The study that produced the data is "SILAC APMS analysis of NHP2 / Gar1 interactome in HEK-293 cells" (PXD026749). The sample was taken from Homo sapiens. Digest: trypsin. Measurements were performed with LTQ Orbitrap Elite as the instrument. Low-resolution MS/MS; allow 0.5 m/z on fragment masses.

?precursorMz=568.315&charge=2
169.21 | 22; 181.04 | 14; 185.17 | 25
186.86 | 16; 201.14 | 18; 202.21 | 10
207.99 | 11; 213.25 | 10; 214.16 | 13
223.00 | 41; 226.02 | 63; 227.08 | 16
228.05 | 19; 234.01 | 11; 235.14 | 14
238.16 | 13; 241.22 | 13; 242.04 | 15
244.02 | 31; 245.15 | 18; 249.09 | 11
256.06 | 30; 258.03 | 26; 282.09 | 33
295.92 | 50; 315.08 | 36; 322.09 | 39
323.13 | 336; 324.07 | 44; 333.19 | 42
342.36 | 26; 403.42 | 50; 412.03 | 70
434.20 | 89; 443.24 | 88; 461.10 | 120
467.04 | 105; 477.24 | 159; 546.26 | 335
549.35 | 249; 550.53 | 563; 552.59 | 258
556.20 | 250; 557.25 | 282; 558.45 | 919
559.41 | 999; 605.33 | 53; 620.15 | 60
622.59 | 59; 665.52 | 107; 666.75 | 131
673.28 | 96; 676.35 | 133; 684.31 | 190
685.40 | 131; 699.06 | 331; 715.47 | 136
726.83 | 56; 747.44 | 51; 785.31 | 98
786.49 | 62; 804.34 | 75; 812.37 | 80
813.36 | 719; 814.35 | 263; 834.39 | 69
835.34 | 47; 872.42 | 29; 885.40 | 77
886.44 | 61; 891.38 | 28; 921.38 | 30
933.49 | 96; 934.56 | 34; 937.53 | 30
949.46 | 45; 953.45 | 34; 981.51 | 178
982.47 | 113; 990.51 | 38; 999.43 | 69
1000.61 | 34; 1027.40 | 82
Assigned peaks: 226.02 y2, 323.13 y3, 443.24 b3, 556.20 b4, 684.31 b5, 813.36 b6, 981.51 b8, 434.20 y4-H2O, 676.35 y6-NH3, 953.45 a8, 559.41 precursor-H2O²⁺, 814.35 b6 M+1, 982.47 b8 M+1
Putative peptide: R(+10)EFIQEPAK(+8) (confidence 99%)
Mods: a heavy SILAC label on R1 and a heavy SILAC label on K9; Calculated monoisotopic mass: 1134.6152 Da; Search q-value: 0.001; Protein match: Protein arginine N-methyltransferase 5 (PRMT5, O14744); Residues whose order the peaks leave open: R1-F3